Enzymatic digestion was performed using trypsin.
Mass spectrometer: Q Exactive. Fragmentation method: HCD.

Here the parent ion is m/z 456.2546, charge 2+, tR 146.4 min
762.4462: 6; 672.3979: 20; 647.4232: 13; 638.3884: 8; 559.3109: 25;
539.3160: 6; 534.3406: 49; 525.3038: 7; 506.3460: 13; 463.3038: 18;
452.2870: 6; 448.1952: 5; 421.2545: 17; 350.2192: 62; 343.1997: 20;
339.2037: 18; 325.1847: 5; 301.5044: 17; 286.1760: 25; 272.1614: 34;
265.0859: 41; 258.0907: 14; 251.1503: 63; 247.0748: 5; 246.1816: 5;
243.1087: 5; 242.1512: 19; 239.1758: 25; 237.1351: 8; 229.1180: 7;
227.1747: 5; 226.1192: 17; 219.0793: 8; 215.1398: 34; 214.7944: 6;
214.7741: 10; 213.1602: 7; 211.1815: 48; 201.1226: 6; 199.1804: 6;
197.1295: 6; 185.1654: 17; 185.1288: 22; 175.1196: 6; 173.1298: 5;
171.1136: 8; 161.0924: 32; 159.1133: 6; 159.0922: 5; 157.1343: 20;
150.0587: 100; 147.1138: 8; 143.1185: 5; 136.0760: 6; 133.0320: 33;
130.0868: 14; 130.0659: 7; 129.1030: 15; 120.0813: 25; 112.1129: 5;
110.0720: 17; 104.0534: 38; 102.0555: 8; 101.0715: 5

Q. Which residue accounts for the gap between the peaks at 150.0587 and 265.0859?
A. The residue mass of aspartate (D) is 115.0269, which matches the gap of 115.0272.

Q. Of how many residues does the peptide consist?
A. Residue count: 8.

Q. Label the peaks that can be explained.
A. 150.06 y1, 265.09 y2, 251.15 b2, 350.22 b3, 463.30 b4, 534.34 b5, 647.42 b6, 762.45 b7, 247.07 y2-H2O, 506.35 a5, 421.25 int. HVLA, 104.05 M immonium, 110.07 H immonium

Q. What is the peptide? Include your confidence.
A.
#1 LHVLALDM [almost certain, 99%]

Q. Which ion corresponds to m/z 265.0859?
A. m/z 265.0859 is labelled y2, which refers to the last 2 residues (DM), charge 1+.